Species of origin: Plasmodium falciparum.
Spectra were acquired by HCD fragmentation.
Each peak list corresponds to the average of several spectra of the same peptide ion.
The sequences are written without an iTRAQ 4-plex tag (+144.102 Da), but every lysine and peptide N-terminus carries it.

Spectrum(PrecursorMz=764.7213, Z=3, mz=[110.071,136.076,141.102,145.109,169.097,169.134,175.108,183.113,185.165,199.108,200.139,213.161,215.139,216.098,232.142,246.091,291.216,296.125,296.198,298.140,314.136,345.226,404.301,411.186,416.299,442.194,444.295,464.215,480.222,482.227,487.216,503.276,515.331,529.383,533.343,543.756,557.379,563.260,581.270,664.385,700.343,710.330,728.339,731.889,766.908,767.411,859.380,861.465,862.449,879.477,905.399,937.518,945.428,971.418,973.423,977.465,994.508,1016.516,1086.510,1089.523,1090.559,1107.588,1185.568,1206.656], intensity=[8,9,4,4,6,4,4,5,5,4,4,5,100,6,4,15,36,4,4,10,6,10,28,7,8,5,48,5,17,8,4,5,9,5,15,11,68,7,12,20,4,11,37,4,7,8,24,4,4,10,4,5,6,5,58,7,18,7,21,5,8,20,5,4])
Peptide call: GYDTFMNLVLDNTMEIK
Confidence: 99%
Next best: none
Mods: only the fixed ones; Monoisotopic mass: 2291.1421 Da
Fragment assignments:
973.42  b7+
728.34  b5+
291.22  y1+
404.30  y2+
859.38  b6+
1086.51  b8+
664.39  y4+
1107.59  y8+
994.51  y7+
480.22  b3+
533.34  y3+
246.09  int. MN
581.27  b4+
710.33  b5-H2O+
879.48  y6+
515.33  y3-H2O+
136.08  Imm-Y
1090.56  y8-NH3+
563.26  b4-H2O+
216.10  int. NT
945.43  a7+
1185.57  b9+
185.17  int. LV-CO
213.16  int. LV
862.45  y6-NH3+
700.34  a5+
145.11  whole tag
861.47  y6-H2O+
1206.66  y9+